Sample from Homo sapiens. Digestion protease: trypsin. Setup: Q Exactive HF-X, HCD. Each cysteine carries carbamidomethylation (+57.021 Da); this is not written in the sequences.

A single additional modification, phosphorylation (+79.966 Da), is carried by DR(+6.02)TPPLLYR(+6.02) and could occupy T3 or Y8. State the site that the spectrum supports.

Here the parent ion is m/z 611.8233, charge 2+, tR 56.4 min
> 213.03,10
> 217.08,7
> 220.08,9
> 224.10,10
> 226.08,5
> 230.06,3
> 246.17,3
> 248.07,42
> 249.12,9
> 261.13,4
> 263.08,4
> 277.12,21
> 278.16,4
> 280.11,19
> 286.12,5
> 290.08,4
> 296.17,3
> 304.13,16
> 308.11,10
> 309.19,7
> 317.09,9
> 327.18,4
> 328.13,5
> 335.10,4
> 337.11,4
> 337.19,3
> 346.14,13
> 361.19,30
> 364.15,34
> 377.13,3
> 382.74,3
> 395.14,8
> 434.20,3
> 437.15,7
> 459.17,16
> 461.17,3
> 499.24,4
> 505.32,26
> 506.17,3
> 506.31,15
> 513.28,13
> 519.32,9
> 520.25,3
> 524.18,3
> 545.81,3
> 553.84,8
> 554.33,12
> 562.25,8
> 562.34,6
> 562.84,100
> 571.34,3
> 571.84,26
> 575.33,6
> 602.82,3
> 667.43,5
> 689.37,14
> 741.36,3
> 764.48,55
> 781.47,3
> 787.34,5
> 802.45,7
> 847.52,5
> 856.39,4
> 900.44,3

Looking at b3 at 459.17, y5 at 667.43 and y6 at 764.48, the match is with T3, not with Y8. The modified residue is T3: DR(+6.02)T(+79.97)PPLLYR(+6.02).

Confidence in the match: 99%
What each peak is:
261.13  b2-NH3
278.16  b2
327.18  y2-NH3
361.19  b3-H3PO4
382.74  y6++
459.17  b3
505.32  y8-H3PO4++
562.84  p-H3PO4++
602.82  p-H2O++
667.43  y5
764.48  y6
781.47  b7-H3PO4
847.52  y7-H3PO4